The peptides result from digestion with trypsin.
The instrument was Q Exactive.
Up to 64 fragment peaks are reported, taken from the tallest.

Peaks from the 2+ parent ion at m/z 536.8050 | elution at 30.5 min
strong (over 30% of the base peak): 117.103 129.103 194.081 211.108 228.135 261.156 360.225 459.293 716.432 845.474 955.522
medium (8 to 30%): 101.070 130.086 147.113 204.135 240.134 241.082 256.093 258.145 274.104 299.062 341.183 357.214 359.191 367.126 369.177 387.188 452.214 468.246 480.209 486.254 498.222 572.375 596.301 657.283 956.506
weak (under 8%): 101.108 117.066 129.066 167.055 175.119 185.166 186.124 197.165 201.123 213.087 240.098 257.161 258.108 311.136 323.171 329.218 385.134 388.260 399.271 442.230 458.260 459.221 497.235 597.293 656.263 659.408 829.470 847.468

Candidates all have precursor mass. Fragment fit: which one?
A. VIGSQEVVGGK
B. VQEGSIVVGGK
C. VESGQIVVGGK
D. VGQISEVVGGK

(B)

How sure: 0.99
Peak annotations:
101.070 → imm(Q)
101.108 → imm(K)
129.103 → y1-H2O
130.086 → y1-NH3
147.113 → y1
186.124 → y2-H2O
201.123 → int SI
204.135 → y2
211.108 → b2-NH3
228.135 → b2
240.098 → int QE-H2O
240.134 → int GSI-H2O
256.093 → int EGS-H2O
258.108 → int QE
258.145 → int GSI
261.156 → y3
274.104 → int EGS
357.214 → int GSIV
360.225 → y4
387.188 → int EGSI
459.293 → y5
572.375 → y6
596.301 → b6-H2O
597.293 → b6-NH3
659.408 → y7
716.432 → y8
845.474 → y9
955.522 → y10-H2O
956.506 → y10-NH3